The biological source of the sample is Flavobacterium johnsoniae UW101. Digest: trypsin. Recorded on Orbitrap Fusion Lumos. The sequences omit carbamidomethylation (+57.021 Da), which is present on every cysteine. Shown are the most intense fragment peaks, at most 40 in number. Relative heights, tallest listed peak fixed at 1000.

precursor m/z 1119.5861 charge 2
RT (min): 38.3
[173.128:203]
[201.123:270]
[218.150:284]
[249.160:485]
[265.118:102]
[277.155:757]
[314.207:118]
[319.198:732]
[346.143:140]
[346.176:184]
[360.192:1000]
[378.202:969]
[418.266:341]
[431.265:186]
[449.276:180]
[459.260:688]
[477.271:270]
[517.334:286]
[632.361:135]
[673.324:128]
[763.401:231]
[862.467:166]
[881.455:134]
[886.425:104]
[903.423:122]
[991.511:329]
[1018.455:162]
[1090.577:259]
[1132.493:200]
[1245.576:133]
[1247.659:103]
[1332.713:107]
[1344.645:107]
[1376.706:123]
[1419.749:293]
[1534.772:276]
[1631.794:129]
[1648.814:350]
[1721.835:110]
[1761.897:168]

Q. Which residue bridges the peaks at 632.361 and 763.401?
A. Between the peaks lies a gap of 131.040, matching methionine (M), for which the residue mass is 131.040.

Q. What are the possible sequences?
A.
1) LYTVINN[+0.9840]SNKVEVMDVVTAK, probable

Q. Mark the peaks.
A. y2-NH3 (201.12), y2 (218.15), a2 (249.16), int. YT (265.12), b2 (277.16), int. TVI (314.21), y3 (319.20), int. VMD (346.14), b3-H2O (360.19), b3 (378.20), y4 (418.27), a4 (449.28), b4-H2O (459.26), b4 (477.27), y5 (517.33), y6 (632.36), y7 (763.40), y8 (862.47), y16 2+ (881.46), y9 (991.51), y10 (1090.58), b11 (1247.66), y12 (1332.71), b12 (1376.71), y13 (1419.75), y14 (1534.77), y15-NH3 (1631.79), y15 (1648.81), b15 (1721.84), y16 (1761.90)